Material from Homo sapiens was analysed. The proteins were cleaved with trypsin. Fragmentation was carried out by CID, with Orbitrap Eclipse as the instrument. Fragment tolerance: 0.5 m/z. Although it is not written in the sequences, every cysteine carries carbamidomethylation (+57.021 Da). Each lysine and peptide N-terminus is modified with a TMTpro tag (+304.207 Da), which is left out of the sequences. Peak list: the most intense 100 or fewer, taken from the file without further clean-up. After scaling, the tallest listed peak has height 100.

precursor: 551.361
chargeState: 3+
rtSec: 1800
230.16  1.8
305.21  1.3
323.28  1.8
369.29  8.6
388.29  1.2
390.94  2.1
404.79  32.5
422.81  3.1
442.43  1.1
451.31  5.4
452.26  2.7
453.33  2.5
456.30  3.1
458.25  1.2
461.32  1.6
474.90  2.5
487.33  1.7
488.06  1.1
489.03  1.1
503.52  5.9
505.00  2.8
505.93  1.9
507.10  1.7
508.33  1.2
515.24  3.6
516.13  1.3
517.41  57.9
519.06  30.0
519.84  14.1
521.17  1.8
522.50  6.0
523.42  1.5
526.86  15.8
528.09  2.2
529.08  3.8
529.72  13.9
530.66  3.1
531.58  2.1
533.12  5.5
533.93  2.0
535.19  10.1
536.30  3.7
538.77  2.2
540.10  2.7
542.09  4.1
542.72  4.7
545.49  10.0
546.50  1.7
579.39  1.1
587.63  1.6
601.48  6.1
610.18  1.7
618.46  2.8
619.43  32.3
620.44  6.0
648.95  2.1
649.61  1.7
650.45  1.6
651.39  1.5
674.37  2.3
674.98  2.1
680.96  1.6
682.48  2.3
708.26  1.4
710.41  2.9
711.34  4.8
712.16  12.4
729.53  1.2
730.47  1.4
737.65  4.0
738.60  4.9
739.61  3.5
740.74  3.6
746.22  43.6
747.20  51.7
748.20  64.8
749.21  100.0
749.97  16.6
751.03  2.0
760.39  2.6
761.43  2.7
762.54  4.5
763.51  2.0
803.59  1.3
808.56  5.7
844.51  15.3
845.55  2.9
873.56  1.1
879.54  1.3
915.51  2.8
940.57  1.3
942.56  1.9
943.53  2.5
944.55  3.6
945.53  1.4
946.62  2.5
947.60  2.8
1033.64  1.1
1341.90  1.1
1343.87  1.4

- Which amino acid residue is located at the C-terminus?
  K (lysine).

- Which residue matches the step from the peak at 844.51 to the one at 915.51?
  A difference of 71.00 is observed; it matches alanine (A), residue mass 71.04.

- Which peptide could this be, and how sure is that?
  KAPQPAK
Confidence: confident, 99%

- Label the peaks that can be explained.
  369.29 b1 2+, 404.79 b2 2+, 422.81 y5 2+, 451.31 y1, 517.41 b4 2+, 522.50 y2, 523.42 y2 13C, 545.49 parent-H2O 3+, 619.43 y3, 620.44 y3 13C, 737.65 b1, 808.56 b2, 844.51 y5, 845.55 y5 13C, 915.51 y6, 1033.64 b4

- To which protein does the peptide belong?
  Protein deacetylase HDAC6 (HDAC6, Q9UBN7), residues 854 to 860.